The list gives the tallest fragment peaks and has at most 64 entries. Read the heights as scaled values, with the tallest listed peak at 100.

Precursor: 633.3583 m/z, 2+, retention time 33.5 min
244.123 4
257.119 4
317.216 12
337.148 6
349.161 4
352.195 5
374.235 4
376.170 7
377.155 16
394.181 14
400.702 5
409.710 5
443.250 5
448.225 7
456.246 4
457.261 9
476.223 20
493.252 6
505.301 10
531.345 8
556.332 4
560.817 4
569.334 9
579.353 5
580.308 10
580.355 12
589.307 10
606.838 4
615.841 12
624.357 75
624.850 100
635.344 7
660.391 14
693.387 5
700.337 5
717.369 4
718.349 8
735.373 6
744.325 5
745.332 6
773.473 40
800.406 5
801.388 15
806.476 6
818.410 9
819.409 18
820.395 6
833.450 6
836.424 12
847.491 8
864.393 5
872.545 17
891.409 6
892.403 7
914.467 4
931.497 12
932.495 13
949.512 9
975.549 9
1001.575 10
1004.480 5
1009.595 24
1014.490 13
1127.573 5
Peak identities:
317.22 y3 +IGK
531.35 y5 +TL
660.39 y6 +E
773.47 y7 +I
872.55 y8 +V
1009.60 y9 +H
505.30 y9++
569.33 y10++ +Q
257.12 b2 +QQ
394.18 b3 +H
493.25 b4 +V
735.37 b6 +IE
836.42 b7 +T
949.51 b8 +L
560.82 y10-NH3++
376.17 b3-H2O
377.16 b3-NH3
476.22 b4-NH3
589.31 b5-NH3
717.37 b6-H2O
718.35 b6-NH3
818.41 b7-H2O
819.41 b7-NH3
409.71 b7-H2O++
931.50 b8-H2O
932.50 b8-NH3
624.36 p-H2O++
624.85 p-NH3++
443.25 internal VIET
457.26 internal IETL
Candidate: QQHVIETLIGK - secure
Theoretical neutral mass: 1264.7139 Da | Precursor error: -9.4 ppm | Explained intensity: 69% | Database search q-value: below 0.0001 | From protein: T-complex protein 1 subunit epsilon (CCT5, P48643) | Location: 503-513 | Order not shown by the fragments: I9-K11

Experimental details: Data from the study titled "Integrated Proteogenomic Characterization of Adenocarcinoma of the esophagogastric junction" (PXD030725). Sample source (organism): Homo sapiens. Sample details: material: esophagogastric junction tissue. Protease used: trypsin. MS used: autoflex.